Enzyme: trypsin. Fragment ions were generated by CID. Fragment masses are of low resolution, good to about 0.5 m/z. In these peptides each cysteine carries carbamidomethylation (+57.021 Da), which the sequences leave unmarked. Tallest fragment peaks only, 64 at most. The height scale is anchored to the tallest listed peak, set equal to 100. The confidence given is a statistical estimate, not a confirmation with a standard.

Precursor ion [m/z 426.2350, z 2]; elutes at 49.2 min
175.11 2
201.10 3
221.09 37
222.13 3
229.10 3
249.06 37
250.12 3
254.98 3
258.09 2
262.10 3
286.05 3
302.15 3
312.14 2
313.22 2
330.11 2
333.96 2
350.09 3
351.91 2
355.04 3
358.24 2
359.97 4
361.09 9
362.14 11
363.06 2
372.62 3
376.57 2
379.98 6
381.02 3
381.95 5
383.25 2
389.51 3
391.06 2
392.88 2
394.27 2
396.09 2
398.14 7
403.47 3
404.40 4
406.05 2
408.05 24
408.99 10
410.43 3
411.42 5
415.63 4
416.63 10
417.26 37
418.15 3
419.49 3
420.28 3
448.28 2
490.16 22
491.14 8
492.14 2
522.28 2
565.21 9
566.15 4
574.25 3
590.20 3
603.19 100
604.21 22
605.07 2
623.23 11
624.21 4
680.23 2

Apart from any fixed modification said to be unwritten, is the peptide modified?
No, none to report.

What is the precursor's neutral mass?
By the relation M = (m/z − 1.00728) × 2, M is 850.455 Da.

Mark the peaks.
y2 262.10, y3 361.09, y4 490.16, y5 603.19, b2 249.06, b3 362.14, b5 590.20, a2 221.09, p-H2O^2+ 417.26, b3 isotope 363.06, y5 isotope 604.21

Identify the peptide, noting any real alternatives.
TFLEVSR, very high

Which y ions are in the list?
y2, y3, y4 and y5.

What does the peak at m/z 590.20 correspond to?
The peak at m/z 590.20 is the ion b5, which here means the first 5 residues (TFLEV), charge 1+.

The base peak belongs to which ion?
Identity of m/z 603.19: y5 - the last 5 residues (LEVSR), charge 1+.

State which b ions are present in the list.
b2, b3 and b5.